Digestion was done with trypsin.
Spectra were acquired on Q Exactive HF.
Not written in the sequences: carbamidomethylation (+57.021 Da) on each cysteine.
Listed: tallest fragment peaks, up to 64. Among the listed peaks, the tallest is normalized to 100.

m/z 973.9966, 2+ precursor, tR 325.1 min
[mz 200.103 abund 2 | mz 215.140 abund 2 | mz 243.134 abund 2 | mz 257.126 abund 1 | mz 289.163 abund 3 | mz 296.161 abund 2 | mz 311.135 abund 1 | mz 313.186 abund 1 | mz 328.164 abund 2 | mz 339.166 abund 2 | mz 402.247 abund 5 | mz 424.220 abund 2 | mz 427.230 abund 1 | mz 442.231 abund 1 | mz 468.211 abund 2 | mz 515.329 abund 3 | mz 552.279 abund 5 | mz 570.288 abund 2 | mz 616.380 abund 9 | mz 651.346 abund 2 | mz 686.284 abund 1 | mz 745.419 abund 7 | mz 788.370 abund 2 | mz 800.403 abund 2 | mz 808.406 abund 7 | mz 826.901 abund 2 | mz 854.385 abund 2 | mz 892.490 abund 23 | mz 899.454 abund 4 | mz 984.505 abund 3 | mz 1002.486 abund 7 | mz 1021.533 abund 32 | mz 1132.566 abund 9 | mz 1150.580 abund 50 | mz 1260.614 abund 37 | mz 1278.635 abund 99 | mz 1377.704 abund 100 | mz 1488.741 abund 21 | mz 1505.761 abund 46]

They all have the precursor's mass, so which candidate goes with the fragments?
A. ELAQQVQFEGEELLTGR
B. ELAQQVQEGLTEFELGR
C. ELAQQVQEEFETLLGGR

C

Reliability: 0.99
What each peak is: y3 at 289.163 | y4 at 402.247 | y5 at 515.329 | y6 at 616.380 | y7 at 745.419 | y8 at 892.490 | y9 at 1021.533 | y10 at 1150.580 | y11 at 1278.635 | y12 at 1377.704 | y13 at 1505.761 | b2 at 243.134 | b4 at 442.231 | b5 at 570.288 | y10-H2O at 1132.566 | y11-H2O at 1260.614 | y13-NH3 at 1488.741 | y14-H2O 2+ at 808.406 | b3-H2O at 296.161 | b4-H2O at 424.220 | b5-H2O at 552.279 | b6-H2O at 651.346 | a2 at 215.140 | int. AQ at 200.103 | int. QQ at 257.126 | int. LAQ at 313.186 | int. AQQ at 328.164 | int. AQQV at 427.230